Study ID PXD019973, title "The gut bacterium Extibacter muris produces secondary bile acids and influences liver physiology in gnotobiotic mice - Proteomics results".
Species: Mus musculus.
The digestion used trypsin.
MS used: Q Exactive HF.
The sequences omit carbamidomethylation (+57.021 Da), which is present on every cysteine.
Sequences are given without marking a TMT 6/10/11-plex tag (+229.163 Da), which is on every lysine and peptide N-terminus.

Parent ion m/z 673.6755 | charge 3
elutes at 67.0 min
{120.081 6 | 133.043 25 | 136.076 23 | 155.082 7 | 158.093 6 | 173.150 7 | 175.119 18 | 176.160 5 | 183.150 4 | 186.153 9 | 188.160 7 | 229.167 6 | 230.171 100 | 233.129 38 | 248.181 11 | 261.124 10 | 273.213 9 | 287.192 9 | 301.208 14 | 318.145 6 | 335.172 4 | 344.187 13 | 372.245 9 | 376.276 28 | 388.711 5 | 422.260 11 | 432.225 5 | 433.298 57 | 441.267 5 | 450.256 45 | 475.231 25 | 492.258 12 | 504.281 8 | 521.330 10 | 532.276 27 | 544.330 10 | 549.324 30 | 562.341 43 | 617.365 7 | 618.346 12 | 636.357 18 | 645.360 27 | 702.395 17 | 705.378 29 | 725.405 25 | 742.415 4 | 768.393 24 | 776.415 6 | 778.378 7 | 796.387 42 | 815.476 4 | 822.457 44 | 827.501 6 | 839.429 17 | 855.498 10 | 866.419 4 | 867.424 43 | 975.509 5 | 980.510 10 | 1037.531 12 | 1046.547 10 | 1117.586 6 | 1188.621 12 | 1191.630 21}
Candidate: GYVSCALGCPYEGK
Probability correct: 0.99
Chemical formula: C83[13C]8H141N19[15N]2O26S2
Calculated monoisotopic mass: 2018.0007 Da
Mass error: +2.0 ppm
Share of listed intensity explained: 64%
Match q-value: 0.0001
Protein match: Hydroxymethylglutaryl-CoA lyase, mitochondrial (Hmgcl, P38060)
Protein positions: 166-179
Species: Mus musculus
Precursor neutral mass: 2018.005 Da
Order not shown by the fragments: none
Fragment assignments: 230.171 = cleaved tag, 433.298 = y2, 450.256 = b2, 822.457 = y5, 867.424 = b6, 562.341 = y3, 796.387 = b5, 233.129 = int PY-CO, 549.324 = b3, 376.276 = y1, 725.405 = y4, 133.043 = immonium C(cam), 768.393 = a5, 136.076 = immonium Y, 636.357 = b4, 839.429 = a6, 1037.531 = b8, 618.346 = b4-H2O, 422.260 = a2, 980.510 = b7, 544.330 = y3-H2O, 521.330 = a3, 261.124 = int PY, 287.192 = b1, 778.378 = b5-H2O